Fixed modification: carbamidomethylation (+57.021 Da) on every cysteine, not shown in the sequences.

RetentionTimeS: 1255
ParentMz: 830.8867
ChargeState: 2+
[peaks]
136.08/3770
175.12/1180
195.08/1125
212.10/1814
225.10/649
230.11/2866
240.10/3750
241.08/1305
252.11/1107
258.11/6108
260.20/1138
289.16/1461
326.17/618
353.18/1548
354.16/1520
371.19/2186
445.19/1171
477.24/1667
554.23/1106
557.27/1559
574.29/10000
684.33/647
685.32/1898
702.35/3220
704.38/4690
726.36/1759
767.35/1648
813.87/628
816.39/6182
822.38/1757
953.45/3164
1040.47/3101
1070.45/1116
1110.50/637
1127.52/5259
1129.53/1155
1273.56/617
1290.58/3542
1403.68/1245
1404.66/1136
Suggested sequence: QEIYSSHNQPSTGGR (high, 99%)
Mods: none | Formula: C68H105N23O26 | Intensity explained: 75% | Bonds covered: 10 of 14 | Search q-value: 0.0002 | Protein match: Protein POF1B (POF1B, Q8WVV4) | Position in protein: 529-543 | Taxon: Homo sapiens
Ions assigned: 136.08 = immonium Y, 175.12 = y1, 225.10 = int(SH), 230.11 = a2, 240.10 = b2-H2O, 241.08 = b2-NH3, 252.11 = int(HN), 258.11 = b2, 289.16 = y3, 353.18 = b3-H2O, 354.16 = b3-NH3, 371.19 = b3, 477.24 = y5, 557.27 = y6-NH3, 574.29 = y6, 684.33 = y7-H2O, 685.32 = y7-NH3, 702.35 = y7, 816.39 = y8, 822.38 = prec-NH3++, 953.45 = y9, 1070.45 = b9-NH3, 1127.52 = y11, 1273.56 = y12-NH3, 1290.58 = y12

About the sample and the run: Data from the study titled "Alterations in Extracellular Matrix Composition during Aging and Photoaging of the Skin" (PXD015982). The sample material stems from Homo sapiens. Peptides were produced with trypsin as the protease. The mass spectrometer used for acquisition was LTQ Orbitrap Velos.